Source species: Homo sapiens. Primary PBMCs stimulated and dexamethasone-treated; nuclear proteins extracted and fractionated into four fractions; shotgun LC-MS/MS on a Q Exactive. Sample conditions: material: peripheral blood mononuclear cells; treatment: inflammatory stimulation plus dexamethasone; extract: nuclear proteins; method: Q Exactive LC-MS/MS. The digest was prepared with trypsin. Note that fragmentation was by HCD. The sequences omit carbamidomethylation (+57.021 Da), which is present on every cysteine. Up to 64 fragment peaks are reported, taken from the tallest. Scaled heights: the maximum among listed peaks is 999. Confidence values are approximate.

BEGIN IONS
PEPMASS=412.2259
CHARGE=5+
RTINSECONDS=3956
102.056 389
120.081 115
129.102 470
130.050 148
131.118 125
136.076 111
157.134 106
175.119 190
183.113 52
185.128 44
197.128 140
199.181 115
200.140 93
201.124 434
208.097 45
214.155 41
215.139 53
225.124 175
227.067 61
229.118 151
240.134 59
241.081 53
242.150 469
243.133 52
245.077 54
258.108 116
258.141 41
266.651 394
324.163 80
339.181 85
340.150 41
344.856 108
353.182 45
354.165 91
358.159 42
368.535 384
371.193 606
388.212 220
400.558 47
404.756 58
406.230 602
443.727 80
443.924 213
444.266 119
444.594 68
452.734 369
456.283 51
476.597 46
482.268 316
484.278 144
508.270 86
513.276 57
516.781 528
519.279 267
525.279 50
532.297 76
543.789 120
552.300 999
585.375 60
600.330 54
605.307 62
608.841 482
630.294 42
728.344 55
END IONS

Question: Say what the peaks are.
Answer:
mz,ion
102.056,immonium E
157.134,internal LA-CO
175.119,y1
185.128,internal LA
200.140,internal AK
201.124,internal DL-CO
214.155,a2
215.139,internal EL-CO
225.124,b2-NH3
227.067,internal ED-H2O
229.118,internal DL
242.150,b2
243.133,internal EL
245.077,internal ED
258.108,internal QE
258.141,y4-NH3++
266.651,y4++
324.163,y5++
340.150,internal LED-H2O
344.856,y8+++
353.182,b3-H2O
354.165,b3-NH3
358.159,internal LED
368.535,y9+++
371.193,b3
388.212,y6++
406.230,y10+++
443.727,y7-H2O++
443.924,y11+++
452.734,y7++
456.283,a4
482.268,y12+++
484.278,b4
508.270,y8-NH3++
516.781,y8++
525.279,y13+++
532.297,y4
543.789,y9-NH3++
552.300,y9++
600.330,y10-NH3++
608.841,y10++
630.294,y5-NH3
728.344,b6

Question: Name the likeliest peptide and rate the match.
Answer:
* IQELEDLLAKEKDNSRR (prob. 99%)

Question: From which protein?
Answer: Lamin-B1 (LMNB1, P20700), residues 321 to 337.

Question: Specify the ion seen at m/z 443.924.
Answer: The signal at m/z 443.924 is annotated y11+++: the last 11 residues (LLAKEKDNSRR), charge 3+.

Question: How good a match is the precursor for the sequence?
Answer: Against the calculated m/z of 412.2255, the error is +0.9 ppm.